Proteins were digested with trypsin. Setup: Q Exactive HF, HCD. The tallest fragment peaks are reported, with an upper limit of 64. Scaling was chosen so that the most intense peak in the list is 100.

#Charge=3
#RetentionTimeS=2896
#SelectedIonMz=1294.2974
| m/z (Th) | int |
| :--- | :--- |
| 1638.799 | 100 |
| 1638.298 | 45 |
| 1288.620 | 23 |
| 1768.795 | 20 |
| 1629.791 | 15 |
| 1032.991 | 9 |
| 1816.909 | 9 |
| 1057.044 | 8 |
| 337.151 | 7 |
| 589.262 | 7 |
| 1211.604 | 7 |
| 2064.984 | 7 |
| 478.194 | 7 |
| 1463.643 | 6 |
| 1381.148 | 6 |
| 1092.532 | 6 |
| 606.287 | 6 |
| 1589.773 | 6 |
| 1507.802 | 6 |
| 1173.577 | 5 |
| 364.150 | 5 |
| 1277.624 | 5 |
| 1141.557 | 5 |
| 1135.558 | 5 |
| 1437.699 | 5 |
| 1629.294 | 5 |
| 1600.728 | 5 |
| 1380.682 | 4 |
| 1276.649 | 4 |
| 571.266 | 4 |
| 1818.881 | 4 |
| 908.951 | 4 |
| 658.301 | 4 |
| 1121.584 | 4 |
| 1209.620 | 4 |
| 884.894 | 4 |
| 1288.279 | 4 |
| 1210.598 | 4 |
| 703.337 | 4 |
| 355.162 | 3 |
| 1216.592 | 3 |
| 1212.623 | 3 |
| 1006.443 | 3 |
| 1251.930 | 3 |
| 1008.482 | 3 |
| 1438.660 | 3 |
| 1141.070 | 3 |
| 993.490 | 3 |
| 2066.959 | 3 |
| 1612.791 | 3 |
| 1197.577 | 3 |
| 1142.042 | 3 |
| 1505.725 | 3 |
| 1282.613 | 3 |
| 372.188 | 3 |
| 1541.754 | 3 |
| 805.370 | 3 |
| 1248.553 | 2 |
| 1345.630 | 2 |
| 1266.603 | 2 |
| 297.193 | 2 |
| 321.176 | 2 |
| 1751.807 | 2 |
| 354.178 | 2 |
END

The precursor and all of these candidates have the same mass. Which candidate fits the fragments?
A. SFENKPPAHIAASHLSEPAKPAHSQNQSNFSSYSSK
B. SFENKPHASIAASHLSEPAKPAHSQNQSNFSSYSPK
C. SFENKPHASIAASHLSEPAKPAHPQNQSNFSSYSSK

A: SFENKPPAHIAASHLSEPAKPAHSQNQSNFSSYSSK.

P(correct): 0.99
Fragment ions: 321.176 (y3 +SSK); 571.266 (y5 +SY); 658.301 (y6 +S); 805.370 (y7 +F); 1006.443 (y9 +SN); 1248.553 (y11 +NQ); 1463.643 (y13 +SQ); 1600.728 (y14 +H); 1768.795 (y16 +PA); 884.894 (y16^2); 2064.984 (y19 +PAK); 1032.991 (y19^2); 1197.577 (y22^2 +LSE); 1505.725 (y28^2); 1589.773 (y30^2 +PA); 1638.298 (y31^2 +P); 364.150 (b3 +SFE); 478.194 (b4 +N); 606.287 (b5 +K); 703.337 (b6 +P); 1008.482 (b9 +PAH); 1121.584 (b10 +I); 1816.909 (b17); 908.951 (b17^2); 1057.044 (b20^2 +PAK); 1141.070 (b22^2 +PA); 1209.620 (b23^2 +H); 1629.294 (y31-H2O^2); 1629.791 (y31-NH3^2); 589.262 (b5-NH3); 1288.279 (precursor-H2O^3); 1288.620 (precursor-NH3^3); 297.193 (PAK internal); 354.178 (ENK-H2O internal); 372.188 (ENK internal); 1638.799 (y31^2 M+1)